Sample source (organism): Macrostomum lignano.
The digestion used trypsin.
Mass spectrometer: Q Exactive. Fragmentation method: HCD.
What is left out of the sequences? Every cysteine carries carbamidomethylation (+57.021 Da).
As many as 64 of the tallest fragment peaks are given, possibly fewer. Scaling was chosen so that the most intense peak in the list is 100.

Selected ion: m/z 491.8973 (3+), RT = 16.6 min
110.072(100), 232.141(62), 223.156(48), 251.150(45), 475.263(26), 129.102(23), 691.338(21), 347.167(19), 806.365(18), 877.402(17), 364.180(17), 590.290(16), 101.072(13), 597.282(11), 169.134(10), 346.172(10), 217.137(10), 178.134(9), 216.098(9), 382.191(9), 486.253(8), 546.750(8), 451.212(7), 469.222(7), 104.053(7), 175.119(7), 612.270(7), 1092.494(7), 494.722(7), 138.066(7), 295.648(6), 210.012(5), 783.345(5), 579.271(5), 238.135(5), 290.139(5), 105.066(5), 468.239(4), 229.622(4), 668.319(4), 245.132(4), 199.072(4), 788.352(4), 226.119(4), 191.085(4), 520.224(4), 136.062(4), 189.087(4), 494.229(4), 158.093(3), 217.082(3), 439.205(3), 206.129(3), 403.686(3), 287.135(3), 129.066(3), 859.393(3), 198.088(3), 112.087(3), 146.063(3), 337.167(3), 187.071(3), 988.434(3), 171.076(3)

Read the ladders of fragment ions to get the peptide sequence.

Precursor neutral mass is 1472.670 Da (m/z 491.8973, charge state 3+).

The y ladder begins at 19.018 (water plus a proton) and is read from the C-terminus:
y1 175.119: +156.101 = R
y2 232.141: +57.022 = G
y3 347.167: +115.026 = D
y4 475.263: +128.096 = K
y5 590.290: +115.027 = D
y6 691.338: +101.048 = T
y7 806.365: +115.027 = D
y8 877.402: +71.037 = A
y10 1092.494: +215.092 = a gap that may be N + T, or Q + S (this step gives no order)
Last y ion to MH+: 381.18 = a stretch that the mass alone does not identify

The b-ion series, read from the N-terminus, with a start of 1.007 (one proton):
b2 251.150: +250.143 = a gap that may be H + L/I (this step gives no order)
b3 382.191: +131.041 = M
b4 469.222: +87.031 = S
b5 597.282: +128.060 = Q
b6 668.319: +71.037 = A
b7 783.345: +115.026 = D

That gives <250.143>MSQADTDKDGR; these steps do not settle the rest.

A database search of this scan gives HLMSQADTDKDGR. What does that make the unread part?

HL weighs 250.143, for the gap of 250.143.
Calculated mass 1472.668 Da; observed 1472.670 Da.

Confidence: very high, 99%
Peak labels:
- 101.072: Imm-Q
- 104.053: Imm-M
- 110.072: Imm-H
- 112.087: Imm-R-NH3
- 158.093: y1-NH3
- 175.119: y1
- 187.071: AD internal
- 189.087: DT-CO internal
- 198.088: SQ-H2O internal
- 199.072: DT-H2O internal
- 216.098: SQ internal
- 217.082: DT internal
- 217.137: LM-CO internal
- 223.156: a2
- 229.622: y4-NH3++
- 232.141: y2
- 238.135: y4++
- 245.132: LM internal
- 251.150: b2
- 287.135: y5-NH3++
- 290.139: b5-H2O++
- 295.648: y5++
- 337.167: y6-H2O++
- 346.172: y6++
- 347.167: y3
- 364.180: b3-H2O
- 382.191: b3
- 403.686: y7++
- 439.205: y8++
- 451.212: b4-H2O
- 469.222: b4
- 475.263: y4
- 494.229: y9-H2O++
- 494.722: y9-NH3++
- 546.750: y10++
- 579.271: b5-H2O
- 590.290: y5
- 597.282: b5
- 612.270: y11++
- 668.319: b6
- 691.338: y6
- 783.345: b7
- 788.352: y7-H2O
- 806.365: y7
- 859.393: y8-H2O
- 877.402: y8
- 988.434: y9-NH3
- 1092.494: y10